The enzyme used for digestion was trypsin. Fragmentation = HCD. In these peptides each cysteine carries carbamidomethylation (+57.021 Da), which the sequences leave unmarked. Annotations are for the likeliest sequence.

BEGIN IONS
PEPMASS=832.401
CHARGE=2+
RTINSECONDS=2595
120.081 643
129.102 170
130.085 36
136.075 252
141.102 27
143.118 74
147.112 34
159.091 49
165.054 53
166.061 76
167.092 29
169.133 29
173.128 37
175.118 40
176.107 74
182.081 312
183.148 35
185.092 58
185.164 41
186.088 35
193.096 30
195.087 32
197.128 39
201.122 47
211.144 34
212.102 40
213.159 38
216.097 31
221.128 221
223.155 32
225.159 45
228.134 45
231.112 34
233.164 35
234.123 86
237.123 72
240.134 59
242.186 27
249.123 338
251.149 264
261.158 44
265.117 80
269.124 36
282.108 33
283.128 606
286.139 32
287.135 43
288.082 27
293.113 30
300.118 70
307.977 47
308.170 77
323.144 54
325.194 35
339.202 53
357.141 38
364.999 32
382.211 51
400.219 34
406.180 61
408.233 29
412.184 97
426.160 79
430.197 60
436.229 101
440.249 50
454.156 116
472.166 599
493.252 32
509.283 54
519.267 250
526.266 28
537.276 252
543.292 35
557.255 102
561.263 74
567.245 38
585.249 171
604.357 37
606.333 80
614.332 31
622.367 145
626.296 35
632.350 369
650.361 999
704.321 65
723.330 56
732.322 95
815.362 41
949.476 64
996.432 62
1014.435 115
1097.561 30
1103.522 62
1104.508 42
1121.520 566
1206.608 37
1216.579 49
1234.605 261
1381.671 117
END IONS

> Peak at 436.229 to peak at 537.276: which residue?
A gap of 101.047 fits threonine (T), residue mass 101.048.

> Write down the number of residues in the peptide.
15 residues in total.

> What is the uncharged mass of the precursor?
First m/z − 1.00728, then × 2: 1662.787 Da.

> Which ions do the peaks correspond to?
182.081 is y1 +Y | 283.128 is y2 +T | 430.197 is y3 +F | 1014.435 is y9 | 251.149 is b2 +IH | 308.170 is b3 +G | 436.229 is b4 +Q | 537.276 is b5 +T | 650.361 is b6 +I | 949.476 is b9 +PSD | 1121.520 is b11 +GD | 561.263 is b11^2 | 1234.605 is b12 +I | 1381.671 is b13 +F | 265.117 is y2-18 | 412.184 is y3-18 | 996.432 is y9-18 | 519.267 is b5-18 | 632.350 is b6-18 | 223.155 is a2 | 408.233 is a4 | 509.283 is a5 | 622.367 is a6 | 1206.608 is a12 | 167.092 is HG-28 internal | 183.148 is IP-28 internal | 185.092 is PS internal | 186.088 is GQ internal | 195.087 is HG internal | 211.144 is IP internal | 221.128 is FT-28 internal | 231.112 is FT-18 internal | 233.164 is IF-28 internal | 249.123 is FT internal | 261.158 is IF internal | 269.124 is GQT-18 internal | 282.108 is PSD-18 internal | 286.139 is GDI internal | 287.135 is GQT internal | 288.082 is DGD internal | 300.118 is PSD internal | 323.144 is HGQ internal | 357.141 is PSDG internal | 400.219 is GQTI internal | 440.249 is QTIP internal | 472.166 is PSDGD internal | 585.249 is PSDGDI internal | 120.081 is immonium F | 136.075 is immonium Y

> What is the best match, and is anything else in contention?
IHGQTIPSDGDIFTY (confidence 0.99)

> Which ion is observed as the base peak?
The peak at m/z 650.361 is assigned to b6, which represents the first 6 residues (IHGQTI), charge 1+.

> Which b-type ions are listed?
b2, b3, b4, b5, b6, b9, b11, b12 and b13.

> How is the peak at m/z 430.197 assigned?
m/z 430.197 = y3; the last 3 residues (FTY), charge 1+.

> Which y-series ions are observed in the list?
y1, y2, y3 and y9.